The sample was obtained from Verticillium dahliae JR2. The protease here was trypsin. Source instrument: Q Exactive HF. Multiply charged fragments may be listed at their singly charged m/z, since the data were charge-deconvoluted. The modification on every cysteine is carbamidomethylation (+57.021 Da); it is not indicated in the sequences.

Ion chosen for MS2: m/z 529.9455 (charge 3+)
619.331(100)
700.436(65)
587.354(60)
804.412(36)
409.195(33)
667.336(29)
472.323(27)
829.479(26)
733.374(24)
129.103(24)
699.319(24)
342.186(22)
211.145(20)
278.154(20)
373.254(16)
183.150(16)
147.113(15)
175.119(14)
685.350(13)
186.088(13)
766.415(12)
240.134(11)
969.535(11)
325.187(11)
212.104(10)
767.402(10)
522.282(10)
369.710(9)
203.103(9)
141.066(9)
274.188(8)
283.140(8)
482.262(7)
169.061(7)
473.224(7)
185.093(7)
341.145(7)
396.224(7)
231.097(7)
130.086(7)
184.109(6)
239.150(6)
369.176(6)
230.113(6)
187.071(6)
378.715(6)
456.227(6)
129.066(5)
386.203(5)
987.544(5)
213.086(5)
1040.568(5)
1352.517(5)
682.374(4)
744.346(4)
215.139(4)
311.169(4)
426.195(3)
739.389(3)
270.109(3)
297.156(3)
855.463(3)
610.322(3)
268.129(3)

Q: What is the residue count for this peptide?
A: Residue count: 14.

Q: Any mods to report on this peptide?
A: The answer is no.

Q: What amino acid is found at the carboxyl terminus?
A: K (lysine).

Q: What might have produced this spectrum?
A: QKELEGVANPIMMK - 99%

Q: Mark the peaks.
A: 129.103 is y1-H2O; 130.086 is y1-NH3; 147.113 is y1; 169.061 is internal EG-H2O; 183.150 is internal PI-CO; 184.109 is internal NP-CO; 185.093 is b3-NH3 2+; 186.088 is internal AN; 187.071 is internal EG; 211.145 is internal PI; 212.104 is internal NP; 239.150 is b2-H2O; 240.134 is b2-NH3; 278.154 is y2; 283.140 is internal ANP; 325.187 is internal NPI; 342.186 is internal PIM; 369.176 is b3-NH3; 386.203 is b3; 396.224 is internal ANPI; 409.195 is y3; 456.227 is internal NPIM; 473.224 is internal PIMM; 482.262 is b4-NH3; 522.282 is y4; 610.322 is b5-H2O; 619.331 is y5; 667.336 is b6-H2O; 685.350 is b6; 733.374 is y6; 766.415 is b7-H2O; 767.402 is b7-NH3; 804.412 is y7; 855.463 is b8